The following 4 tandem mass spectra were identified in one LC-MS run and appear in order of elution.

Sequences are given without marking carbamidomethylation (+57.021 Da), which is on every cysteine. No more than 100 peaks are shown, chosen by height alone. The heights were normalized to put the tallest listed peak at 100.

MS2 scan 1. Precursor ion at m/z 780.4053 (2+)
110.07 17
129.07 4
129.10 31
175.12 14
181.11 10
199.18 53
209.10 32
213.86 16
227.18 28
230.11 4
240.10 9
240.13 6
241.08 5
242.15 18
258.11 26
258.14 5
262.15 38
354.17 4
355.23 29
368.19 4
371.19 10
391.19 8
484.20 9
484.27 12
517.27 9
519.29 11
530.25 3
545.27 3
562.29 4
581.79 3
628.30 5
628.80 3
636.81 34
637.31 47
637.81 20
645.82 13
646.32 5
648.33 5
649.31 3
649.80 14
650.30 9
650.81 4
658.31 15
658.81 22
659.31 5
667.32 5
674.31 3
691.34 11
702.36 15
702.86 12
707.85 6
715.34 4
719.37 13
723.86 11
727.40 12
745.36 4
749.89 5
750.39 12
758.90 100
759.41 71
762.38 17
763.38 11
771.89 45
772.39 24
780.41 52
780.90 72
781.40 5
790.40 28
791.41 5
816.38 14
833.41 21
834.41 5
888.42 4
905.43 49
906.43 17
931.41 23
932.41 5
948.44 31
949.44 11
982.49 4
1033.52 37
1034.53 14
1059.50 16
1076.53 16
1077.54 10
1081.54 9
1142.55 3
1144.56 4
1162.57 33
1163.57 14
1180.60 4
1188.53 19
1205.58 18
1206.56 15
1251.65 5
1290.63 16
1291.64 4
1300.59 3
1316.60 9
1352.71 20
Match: LLQEKDAAEK[Carbamyl]ESR (probable)
Measured neutral mass: 1558.796 Da
Peak annotations: 175.12 y1, 199.18 a2, 227.18 b2, 230.11 int QE-CO, 240.10 int QE-H2O, 240.13 int EK-H2O, 242.15 int LQ, 258.11 int QE, 258.14 int EK, 262.15 y2, 355.23 b3, 371.19 int LQE, 391.19 y3, 484.27 b4, 530.25 y9-NH3++, 545.27 y4-NH3, 562.29 y4, 658.31 y11-H2O++, 658.81 y11-NH3++, 659.31 y11-NH3++ iso1, 667.32 y11++, 674.31 y5-NH3, 691.34 y5, 715.34 y12-NH3++, 723.86 y12++, 727.40 b6, 762.38 y6, 763.38 y6 iso1, 771.89 prec-NH3++, 772.39 prec-NH3++ iso1, 780.41 prec++, 816.38 y7-NH3, 833.41 y7, 834.41 y7 iso1, 931.41 y8-NH3, 932.41 y8-NH3 iso1, 948.44 y8, 949.44 y8 iso1, 1059.50 y9-NH3, 1076.53 y9, 1077.54 y9 iso1, 1205.58 y10, 1316.60 y11-NH3

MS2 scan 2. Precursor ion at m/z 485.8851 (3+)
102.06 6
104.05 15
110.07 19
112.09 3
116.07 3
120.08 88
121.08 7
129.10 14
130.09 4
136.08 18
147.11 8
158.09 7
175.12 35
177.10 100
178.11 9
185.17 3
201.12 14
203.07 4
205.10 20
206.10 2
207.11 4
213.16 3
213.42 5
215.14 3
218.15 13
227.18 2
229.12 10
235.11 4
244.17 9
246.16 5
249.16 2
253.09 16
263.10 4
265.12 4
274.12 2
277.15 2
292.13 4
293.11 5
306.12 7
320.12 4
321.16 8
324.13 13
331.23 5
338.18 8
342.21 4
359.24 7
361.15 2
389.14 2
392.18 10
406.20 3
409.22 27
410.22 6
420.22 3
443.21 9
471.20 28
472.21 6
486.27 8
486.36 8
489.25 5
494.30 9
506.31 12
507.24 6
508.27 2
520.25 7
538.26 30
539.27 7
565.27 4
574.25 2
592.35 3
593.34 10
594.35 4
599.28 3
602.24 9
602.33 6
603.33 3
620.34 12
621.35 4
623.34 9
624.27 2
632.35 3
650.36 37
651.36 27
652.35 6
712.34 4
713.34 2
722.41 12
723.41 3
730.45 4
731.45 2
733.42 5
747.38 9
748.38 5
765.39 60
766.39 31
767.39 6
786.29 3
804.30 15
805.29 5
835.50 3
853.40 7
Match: HDAFMSDLEAYR picked at isotope +1 (secure)
Measured neutral mass: 1454.633 Da (M+1 peak)
Peak annotations: 102.06 Imm-E, 104.05 Imm-M, 110.07 Imm-H, 112.09 Imm-R-NH3, 120.08 Imm-F, 121.08 Imm-F iso1, 136.08 Imm-Y, 158.09 y1-NH3, 175.12 y1, 201.12 int DL-CO, 203.07 int SD, 207.11 int AY-CO, 229.12 int DL, 235.11 int AY, 253.09 b2, 306.12 b3-H2O, 321.16 y2-NH3, 324.13 b3, 338.18 y2, 409.22 y3, 410.22 y3 iso1, 443.21 a4, 471.20 b4, 472.21 b4 iso1, 520.25 y4-H2O, 538.26 y4, 539.27 y4 iso1, 574.25 a5, 602.24 b5, 786.29 b7-H2O, 804.30 b7, 805.29 b7 iso1, 853.40 y7

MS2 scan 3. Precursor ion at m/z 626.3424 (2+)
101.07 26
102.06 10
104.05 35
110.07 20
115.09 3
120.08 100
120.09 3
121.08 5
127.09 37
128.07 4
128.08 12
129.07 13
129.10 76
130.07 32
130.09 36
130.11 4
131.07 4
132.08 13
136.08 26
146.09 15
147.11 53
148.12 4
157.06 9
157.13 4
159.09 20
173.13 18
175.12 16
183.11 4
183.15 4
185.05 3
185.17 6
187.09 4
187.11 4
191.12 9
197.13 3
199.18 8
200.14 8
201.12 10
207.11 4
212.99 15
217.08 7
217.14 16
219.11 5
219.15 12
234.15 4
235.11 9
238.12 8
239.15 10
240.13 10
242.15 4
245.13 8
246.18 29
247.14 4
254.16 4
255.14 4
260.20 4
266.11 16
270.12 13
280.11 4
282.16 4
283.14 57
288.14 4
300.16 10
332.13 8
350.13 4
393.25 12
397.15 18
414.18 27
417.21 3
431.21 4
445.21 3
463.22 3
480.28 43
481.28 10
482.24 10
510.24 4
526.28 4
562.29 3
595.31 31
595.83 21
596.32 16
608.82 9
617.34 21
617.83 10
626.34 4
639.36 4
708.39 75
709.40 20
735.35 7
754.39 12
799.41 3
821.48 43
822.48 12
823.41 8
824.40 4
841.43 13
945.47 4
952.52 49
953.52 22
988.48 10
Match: QK[Carbamyl]MILDSFVK (probable)
Measured neutral mass: 1250.670 Da
Peak annotations: 101.07 a1, 104.05 Imm-M, 120.08 Imm-F, 121.08 Imm-F iso1, 129.10 y1-H2O, 130.09 y1-NH3, 130.11 y1-H2O iso1, 147.11 y1, 148.12 y1 iso1, 207.11 int SF-CO, 217.14 int MI-CO, 219.15 int FV-CO, 235.11 int SF, 245.13 int MI, 246.18 y2, 247.14 int FV, 282.16 b2-H2O, 283.14 b2-NH3, 300.16 b2, 332.13 int DSF-H2O, 350.13 int DSF, 393.25 y3, 414.18 b3-NH3, 431.21 b3, 463.22 int LDSF, 480.28 y4, 481.28 y4 iso1, 526.28 b4-H2O, 595.31 y5, 596.32 y5 iso1, 617.34 prec-H2O++, 617.83 prec-NH3++, 626.34 prec++, 639.36 b5-H2O, 708.39 y6, 709.40 y6 iso1, 754.39 b6-H2O, 821.48 y7, 822.48 y7 iso1, 841.43 b7-H2O, 952.52 y8, 953.52 y8 iso1, 988.48 b8-H2O

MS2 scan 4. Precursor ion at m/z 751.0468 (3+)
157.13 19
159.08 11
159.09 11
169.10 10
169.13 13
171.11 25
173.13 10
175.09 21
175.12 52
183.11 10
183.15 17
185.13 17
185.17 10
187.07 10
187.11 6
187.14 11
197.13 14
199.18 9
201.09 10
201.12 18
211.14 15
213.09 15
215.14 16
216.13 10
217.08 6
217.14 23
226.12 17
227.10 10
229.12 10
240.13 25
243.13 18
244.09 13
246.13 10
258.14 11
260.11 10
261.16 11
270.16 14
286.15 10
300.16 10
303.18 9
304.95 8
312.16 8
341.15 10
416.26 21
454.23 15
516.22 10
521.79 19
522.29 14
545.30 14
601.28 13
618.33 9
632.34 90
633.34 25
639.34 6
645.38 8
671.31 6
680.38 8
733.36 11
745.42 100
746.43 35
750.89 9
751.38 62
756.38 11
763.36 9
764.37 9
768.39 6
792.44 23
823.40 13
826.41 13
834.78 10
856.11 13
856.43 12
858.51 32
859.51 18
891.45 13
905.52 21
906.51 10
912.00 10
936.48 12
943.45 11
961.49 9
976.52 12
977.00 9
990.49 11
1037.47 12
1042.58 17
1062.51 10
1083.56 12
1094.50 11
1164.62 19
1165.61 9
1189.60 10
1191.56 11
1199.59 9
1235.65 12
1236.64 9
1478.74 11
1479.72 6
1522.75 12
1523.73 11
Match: GLETAEKGFEEW[Oxidation]LLSELQR (probable)
Measured neutral mass: 2250.119 Da
Peak annotations: 159.09 Imm-W, 171.11 b2, 175.12 y1, 286.15 y2-NH3, 300.16 b3, 303.18 y2, 416.26 y3, 454.23 b5-H2O, 521.79 y8-H2O++, 522.29 y8-H2O++ iso1, 545.30 y4, 601.28 b6, 632.34 y5, 633.34 y5 iso1, 733.36 y11++, 745.42 y6, 746.43 y6 iso1, 768.39 b8-H2O, 858.51 y7, 859.51 y7 iso1, 1042.58 y8-H2O, 1062.51 b10, 1189.60 y9, 1191.56 b11, 1522.75 y12

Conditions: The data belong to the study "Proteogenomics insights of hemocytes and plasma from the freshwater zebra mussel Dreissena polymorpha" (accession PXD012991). Organism: Dreissena polymorpha. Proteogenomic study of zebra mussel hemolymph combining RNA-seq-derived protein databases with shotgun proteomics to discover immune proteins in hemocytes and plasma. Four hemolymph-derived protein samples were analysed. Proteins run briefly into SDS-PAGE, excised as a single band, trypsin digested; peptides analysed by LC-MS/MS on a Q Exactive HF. Protease: trypsin.